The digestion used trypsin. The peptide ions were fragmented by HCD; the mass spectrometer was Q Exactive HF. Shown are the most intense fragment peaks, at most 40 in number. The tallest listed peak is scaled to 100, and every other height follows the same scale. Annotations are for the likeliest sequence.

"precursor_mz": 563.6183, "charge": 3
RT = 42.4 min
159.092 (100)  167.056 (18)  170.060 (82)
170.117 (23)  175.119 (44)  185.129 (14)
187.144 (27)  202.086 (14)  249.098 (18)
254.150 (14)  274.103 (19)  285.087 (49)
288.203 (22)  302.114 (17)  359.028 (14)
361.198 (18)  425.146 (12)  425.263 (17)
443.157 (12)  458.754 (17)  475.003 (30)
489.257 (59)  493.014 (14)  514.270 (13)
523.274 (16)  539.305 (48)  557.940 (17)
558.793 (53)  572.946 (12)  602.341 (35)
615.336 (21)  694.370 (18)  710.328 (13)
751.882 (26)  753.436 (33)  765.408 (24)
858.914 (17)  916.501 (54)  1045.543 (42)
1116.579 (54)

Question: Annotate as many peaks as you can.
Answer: 159.092 Imm-W, 916.501 y6, 1116.579 y8, 558.793 y8(2+), 539.305 y4, 175.119 y1, 1045.543 y7, 753.436 y5, 751.882 y12(2+), 288.203 y2, 615.336 y9(2+), 274.103 internal DGT, 694.370 y11(2+), 425.263 y3, 458.754 y6(2+), 302.114 b2, 557.940 parent-17(3+), 523.274 y7(2+), 185.129 internal IA, 514.270 y7-18(2+)

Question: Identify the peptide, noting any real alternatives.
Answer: WDGTIAEYK[+86.0368]NHLR, 90%